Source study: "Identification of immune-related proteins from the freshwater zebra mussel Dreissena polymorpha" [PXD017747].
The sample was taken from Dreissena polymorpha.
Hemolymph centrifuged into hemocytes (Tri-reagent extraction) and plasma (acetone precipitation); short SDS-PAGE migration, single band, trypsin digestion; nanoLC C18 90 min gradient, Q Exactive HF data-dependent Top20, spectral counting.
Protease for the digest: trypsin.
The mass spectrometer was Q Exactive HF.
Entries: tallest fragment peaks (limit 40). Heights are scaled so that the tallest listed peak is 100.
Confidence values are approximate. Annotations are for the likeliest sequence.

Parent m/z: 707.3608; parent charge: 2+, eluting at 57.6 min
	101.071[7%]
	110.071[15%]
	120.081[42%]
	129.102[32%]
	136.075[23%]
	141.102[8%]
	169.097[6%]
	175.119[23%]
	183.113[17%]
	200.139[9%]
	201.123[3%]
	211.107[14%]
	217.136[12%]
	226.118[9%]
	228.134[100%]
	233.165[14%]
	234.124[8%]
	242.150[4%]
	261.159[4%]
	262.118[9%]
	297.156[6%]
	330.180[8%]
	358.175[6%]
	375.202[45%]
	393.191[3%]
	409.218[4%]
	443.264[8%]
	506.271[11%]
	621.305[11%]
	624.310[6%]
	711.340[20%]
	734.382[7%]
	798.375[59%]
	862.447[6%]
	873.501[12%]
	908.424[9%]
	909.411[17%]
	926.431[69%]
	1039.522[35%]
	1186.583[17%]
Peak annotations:
228.134	b2
926.431	y8
798.375	y7
375.202	b3
120.081	F immonium
1039.522	y9
136.075	Y immonium
175.119	y1
711.340	y6
1186.583	y10
909.411	y8-NH3
233.165	int(FL-CO)
211.107	b2-NH3
908.424	y8-H2O
200.139	a2
262.118	int(NF)
234.124	int(NF-CO)
101.071	Q immonium
358.175	b3-NH3
624.310	y5
242.150	int(LQ)
261.159	int(FL)
409.218	y3
Candidates, best first:
#1 LNFLQSSNTYAR | 99%
Modifications: none | Matched intensity: 76% | Bond coverage: 8 of 11 | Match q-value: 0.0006 | From protein: Laminin G domain-containing protein (DPMN_051844, A0A9D4CIK3) | Location: 23-34 | Observed mass: 1412.707 Da | Termini: one end was not made by the enzyme | Order not shown by the fragments: L1-N2, N8-T9, Y10-A11